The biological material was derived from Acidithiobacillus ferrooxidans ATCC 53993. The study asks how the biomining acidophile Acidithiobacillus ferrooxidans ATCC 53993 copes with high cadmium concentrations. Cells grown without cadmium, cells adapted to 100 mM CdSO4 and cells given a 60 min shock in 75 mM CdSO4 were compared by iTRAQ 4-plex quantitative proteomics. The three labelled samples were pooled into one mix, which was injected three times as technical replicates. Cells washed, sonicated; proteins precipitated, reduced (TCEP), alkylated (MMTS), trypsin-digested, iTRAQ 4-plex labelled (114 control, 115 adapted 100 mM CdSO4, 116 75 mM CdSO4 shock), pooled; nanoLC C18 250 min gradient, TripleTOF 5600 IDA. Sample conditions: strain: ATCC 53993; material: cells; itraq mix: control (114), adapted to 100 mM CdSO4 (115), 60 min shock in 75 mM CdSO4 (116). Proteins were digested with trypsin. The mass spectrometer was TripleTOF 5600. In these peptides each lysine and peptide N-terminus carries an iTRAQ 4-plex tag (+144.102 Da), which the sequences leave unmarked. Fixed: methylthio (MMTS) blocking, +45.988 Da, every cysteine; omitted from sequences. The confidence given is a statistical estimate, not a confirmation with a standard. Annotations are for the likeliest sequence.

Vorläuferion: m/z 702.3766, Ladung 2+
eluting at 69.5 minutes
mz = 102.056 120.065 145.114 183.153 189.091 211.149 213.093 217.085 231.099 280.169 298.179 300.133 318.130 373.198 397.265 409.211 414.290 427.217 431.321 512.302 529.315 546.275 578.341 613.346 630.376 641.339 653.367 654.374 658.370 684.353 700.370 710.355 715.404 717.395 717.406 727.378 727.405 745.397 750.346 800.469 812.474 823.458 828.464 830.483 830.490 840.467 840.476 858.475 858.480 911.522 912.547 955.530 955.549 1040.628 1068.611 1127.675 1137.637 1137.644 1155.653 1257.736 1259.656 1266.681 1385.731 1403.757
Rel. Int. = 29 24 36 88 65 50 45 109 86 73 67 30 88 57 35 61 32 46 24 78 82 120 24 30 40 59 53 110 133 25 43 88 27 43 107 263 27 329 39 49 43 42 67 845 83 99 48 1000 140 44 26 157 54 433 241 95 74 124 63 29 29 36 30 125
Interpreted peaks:
102.056  y1-H2O
120.065  y1
231.099  y2-H2O
318.130  y3-H2O
373.198  b5++
397.265  b2-NH3
414.290  b2
427.217  int ESIP
512.302  b3-NH3
529.315  b3
546.275  y5
641.339  b4-NH3
658.370  b4
717.395  a5
727.378  b5-H2O
745.397  b5
830.483  a6
840.467  b6-H2O
858.480  b6
955.530  b7
1068.611  b8
1137.637  b9-H2O
1155.653  b9
1266.681  b10-H2O
Plausible peptides: {"LRDESIPISET": "99%"}
PTMs: only the fixed ones; Elemental formula: C57[13C]3H102N15[15N]O22; Theoretical neutral mass: 1402.7426 Da; Intensity explained: 47%; Cleavages seen: 9 of 10; Protein match: Uncharacterized protein (DN052_00240, A0A2W1KGN4); Residues: 58-68; Species: Acidithiobacillus ferrooxidans; Neutral mass: 1402.739 Da